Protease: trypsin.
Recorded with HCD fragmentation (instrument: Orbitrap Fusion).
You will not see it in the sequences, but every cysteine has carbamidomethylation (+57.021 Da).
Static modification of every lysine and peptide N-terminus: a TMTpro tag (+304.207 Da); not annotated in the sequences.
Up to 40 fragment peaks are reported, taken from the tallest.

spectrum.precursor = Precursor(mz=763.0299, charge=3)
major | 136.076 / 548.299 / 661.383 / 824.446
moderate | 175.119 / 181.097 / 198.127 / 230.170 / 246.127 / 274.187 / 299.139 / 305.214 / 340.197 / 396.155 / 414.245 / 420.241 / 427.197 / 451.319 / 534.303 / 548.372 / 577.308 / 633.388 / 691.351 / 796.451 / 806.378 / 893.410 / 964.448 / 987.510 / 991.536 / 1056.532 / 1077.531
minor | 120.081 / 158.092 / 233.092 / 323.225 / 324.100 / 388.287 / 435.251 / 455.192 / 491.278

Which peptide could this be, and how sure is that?
DAGIYYCLASNNYGM[Oxidation]VR
Conf.: 99%

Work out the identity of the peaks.
- 136.076: Imm-Y
- 661.383: b4
- 548.299: b3
- 824.446: b5
- 633.388: a4
- 691.351: y6-CH4SO
- 420.241: b1
- 175.119: y1
- 414.245: y4-CH4SO
- 987.510: b6
- 305.214: whole tag
- 796.451: a5
- 577.308: y5-CH4SO
- 274.187: y2
- 491.278: b2
- 324.100: int YC
- 158.092: y1-NH3

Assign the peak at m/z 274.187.
Peak at m/z 274.187, assigned y2: the last 2 residues (VR), charge 1+.